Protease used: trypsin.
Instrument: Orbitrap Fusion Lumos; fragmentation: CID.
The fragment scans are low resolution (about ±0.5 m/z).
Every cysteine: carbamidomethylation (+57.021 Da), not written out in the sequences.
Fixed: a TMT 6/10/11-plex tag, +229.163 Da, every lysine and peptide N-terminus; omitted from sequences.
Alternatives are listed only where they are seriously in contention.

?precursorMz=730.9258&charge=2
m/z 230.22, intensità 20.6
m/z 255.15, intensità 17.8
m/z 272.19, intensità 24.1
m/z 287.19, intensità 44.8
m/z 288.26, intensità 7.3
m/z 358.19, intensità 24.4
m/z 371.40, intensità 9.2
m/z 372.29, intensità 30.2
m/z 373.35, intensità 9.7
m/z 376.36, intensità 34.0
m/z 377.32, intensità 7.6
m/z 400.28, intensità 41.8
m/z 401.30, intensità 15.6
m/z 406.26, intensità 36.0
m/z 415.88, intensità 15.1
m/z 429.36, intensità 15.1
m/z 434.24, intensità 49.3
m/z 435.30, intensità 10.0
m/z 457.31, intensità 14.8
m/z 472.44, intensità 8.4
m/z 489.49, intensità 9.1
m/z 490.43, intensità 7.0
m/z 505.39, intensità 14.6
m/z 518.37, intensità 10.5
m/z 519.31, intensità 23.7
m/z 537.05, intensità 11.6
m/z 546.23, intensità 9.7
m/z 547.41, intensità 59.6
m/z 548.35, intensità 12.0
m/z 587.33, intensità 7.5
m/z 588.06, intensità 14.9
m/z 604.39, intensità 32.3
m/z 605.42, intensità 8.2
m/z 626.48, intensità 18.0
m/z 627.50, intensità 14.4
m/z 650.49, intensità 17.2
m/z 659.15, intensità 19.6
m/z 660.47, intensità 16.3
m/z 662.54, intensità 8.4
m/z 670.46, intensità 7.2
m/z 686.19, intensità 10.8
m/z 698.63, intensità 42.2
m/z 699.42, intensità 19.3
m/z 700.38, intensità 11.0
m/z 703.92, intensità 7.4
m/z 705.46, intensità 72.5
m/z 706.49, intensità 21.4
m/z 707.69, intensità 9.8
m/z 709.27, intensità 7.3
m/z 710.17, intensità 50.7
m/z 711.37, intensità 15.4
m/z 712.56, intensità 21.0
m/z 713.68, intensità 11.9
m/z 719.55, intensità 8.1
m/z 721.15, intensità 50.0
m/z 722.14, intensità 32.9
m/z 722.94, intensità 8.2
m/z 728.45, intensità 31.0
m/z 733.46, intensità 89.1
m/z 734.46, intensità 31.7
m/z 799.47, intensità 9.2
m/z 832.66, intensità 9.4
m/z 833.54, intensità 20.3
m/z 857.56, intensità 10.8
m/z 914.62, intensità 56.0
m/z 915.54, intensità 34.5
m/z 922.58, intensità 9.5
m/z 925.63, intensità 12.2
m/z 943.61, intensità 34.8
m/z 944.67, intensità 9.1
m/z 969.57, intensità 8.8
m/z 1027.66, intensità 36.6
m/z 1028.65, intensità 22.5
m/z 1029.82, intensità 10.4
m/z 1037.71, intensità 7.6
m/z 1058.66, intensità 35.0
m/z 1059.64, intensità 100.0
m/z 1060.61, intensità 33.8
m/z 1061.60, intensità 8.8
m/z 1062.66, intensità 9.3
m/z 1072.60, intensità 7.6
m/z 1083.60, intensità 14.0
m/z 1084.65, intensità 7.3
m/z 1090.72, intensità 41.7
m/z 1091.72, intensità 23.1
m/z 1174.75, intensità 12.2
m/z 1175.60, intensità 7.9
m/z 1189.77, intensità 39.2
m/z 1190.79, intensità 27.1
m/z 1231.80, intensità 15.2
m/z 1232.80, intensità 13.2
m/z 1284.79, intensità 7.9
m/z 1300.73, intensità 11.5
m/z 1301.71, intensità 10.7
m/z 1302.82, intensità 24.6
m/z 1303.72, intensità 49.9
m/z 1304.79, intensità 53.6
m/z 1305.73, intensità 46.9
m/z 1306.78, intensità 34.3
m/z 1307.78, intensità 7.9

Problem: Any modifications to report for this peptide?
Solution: Negative.

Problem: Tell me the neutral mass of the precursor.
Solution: The neutral mass is 1459.837 Da, from (m/z − 1.00728) × 2.

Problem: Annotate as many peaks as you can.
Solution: y2 at 272.19, y3 at 371.40, y4 at 518.37, y6 at 728.45, y7 at 857.56, y7²⁺ at 429.36, y8 at 914.62, y9 at 1027.66, y10 at 1174.75, y10²⁺ at 588.06, b1 at 287.19, b2 at 434.24, b3 at 547.41, b4 at 604.39, b5 at 733.46, b7 at 943.61, b8 at 1090.72, b9 at 1189.77, b7-H2O at 925.63, b8-H2O at 1072.60, a2 at 406.26, a3 at 519.31, a8 at 1062.66, b2+i at 435.30, b3+i at 548.35, b4+i at 605.42, b5+i at 734.46, y8+i at 915.54, b7+i at 944.67, y9+i at 1028.65, b8+i at 1091.72, y10+i at 1175.60, b9+i at 1190.79

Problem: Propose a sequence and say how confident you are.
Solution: GFIGEPLFVPR
Estimated probability: 99%
Other contenders: nothing close

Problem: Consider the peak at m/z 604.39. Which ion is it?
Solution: The ion b4 gives the peak at m/z 604.39; it corresponds to the first 4 residues (GFIG), charge 1+.

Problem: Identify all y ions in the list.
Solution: y2, y3, y4, y6, y7, y8, y9 and y10.